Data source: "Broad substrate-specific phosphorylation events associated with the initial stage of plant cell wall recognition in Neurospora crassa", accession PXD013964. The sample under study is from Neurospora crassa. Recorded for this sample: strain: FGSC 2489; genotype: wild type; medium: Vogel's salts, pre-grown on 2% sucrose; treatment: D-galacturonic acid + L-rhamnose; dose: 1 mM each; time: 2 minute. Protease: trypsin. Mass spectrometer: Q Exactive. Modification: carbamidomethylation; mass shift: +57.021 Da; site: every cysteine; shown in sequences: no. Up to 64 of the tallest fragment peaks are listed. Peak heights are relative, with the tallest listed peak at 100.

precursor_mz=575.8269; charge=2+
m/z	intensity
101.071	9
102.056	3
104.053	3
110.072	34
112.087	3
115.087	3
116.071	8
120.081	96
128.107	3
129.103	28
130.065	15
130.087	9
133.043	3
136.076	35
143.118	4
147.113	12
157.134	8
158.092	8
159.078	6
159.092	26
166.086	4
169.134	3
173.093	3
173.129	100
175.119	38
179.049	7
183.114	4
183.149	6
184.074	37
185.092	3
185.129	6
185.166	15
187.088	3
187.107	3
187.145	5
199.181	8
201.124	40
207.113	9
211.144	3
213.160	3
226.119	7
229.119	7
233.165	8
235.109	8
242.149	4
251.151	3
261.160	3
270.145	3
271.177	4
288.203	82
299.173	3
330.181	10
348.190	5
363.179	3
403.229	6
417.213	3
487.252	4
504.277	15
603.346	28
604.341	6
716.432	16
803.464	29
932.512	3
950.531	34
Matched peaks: immonium R-NH3 (112.087), immonium F (120.081), y1-NH3+ (158.092), a2+ (173.129), y1+ (175.119), b2-H2O+ (183.114), int LV-CO (185.166), b2+ (201.124), int FS-CO (207.113), int LV (213.160), int DL (229.119), int IF-CO (233.165), int FS (235.109), int IF (261.160), y2-NH3+ (271.177), y2+ (288.203), b3-H2O+ (330.181), b3+ (348.190), y3+ (403.229), b4-H2O+ (417.213), y4-NH3+ (487.252), y4+ (504.277), y5+ (603.346), y6+ (716.432), y7+ (803.464), y8-H2O+ (932.512), y8+ (950.531)
Best candidate: SIFSLVTDLR
Certainty: 0.99
Also possible: none
Modified residues: none
Chemical formula: C52H87N13O16
Calculated mass: 1149.6394 Da
Precursor mass error: -0.1 ppm
Matched intensity: 64%
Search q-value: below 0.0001
Protein match: DEAD/DEAH box helicase (NCU04472, V5INJ9)
Residues: 1128-1137
Protein's organism: Neurospora crassa
Precursor neutral mass: 1149.639 Da
Order taken from the database: S1-I2